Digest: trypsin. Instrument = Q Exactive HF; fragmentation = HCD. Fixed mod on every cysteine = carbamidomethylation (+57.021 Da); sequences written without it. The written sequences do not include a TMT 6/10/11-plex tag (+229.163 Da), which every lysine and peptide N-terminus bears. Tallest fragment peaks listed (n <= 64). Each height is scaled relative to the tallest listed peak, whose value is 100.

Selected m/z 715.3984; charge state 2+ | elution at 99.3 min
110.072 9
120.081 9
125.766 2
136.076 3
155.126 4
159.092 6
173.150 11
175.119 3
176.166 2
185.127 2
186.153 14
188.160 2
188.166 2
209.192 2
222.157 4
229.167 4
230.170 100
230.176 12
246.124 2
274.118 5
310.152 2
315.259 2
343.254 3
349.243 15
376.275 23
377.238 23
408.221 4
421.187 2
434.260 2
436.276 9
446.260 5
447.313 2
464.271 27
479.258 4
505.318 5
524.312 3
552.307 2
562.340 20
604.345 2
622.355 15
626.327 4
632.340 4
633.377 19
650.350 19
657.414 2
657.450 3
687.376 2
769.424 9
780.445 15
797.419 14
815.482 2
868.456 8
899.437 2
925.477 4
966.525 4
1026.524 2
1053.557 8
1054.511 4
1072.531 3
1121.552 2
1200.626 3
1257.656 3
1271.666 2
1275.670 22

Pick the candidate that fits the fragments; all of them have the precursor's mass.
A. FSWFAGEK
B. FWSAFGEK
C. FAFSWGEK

Answer: A (FSWFAGEK). b and y ions matched: 14 for A, 10 for B and 8 for C.

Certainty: 99%
Matched peaks:
230.170	tag ion
464.271	b2
377.238	b1
376.275	y1
562.340	y3
633.377	y4
650.350	b3
349.243	a1
622.355	a3
780.445	y5
797.419	b4
120.081	imm F
769.424	a4
436.276	a2
1053.557	y7
868.456	b5
159.092	imm W
274.118	internal-SW
505.318	y2
446.260	b2-H2O
966.525	y6
632.340	b3-H2O
925.477	b6
1054.511	b7
1026.524	a7
246.124	internal-SW-CO
421.187	internal-SWF